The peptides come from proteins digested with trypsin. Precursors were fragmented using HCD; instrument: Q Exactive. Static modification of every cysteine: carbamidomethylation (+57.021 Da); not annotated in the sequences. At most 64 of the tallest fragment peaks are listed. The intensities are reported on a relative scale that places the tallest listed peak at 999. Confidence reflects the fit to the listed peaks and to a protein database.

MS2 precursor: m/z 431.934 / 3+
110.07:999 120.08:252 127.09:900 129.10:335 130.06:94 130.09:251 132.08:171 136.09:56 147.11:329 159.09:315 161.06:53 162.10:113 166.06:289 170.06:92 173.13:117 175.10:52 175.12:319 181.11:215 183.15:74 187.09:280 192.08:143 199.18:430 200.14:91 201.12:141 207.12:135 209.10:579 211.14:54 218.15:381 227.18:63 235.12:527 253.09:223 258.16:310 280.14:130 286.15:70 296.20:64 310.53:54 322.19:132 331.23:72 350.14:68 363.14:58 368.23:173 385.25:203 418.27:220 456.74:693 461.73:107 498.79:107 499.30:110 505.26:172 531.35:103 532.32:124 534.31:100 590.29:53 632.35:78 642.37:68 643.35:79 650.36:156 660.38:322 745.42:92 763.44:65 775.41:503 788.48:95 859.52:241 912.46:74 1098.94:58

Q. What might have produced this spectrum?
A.
  LIAHAGSLLSLAK	99%

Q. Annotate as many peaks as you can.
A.
110.07	imm(H)
129.10	y1-18
130.09	y1-17
147.11	y1
199.18	a2
200.14	y2-18
201.12	y2-17
218.15	y2
227.18	b2
280.14	internal AHA
322.19	internal IAH
331.23	y3
418.27	y4
498.79	y10^2+
499.30	y10^2+ M+1
531.35	y5
534.31	y11^2+
632.35	b7-18
650.36	b7
745.42	b8-18
763.44	b8
788.48	y8
859.52	y9

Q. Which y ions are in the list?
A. y1, y2, y3, y4, y5, y8, y9, y10 and y11.

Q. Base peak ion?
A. The identity of the m/z 110.07 peak is imm(H): the immonium ion of histidine.

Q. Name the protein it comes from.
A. Nucleolar protein 58 (DASC09_049470, A0AAV5QSQ8, Saccharomycopsis crataegensis), residues 299 to 311.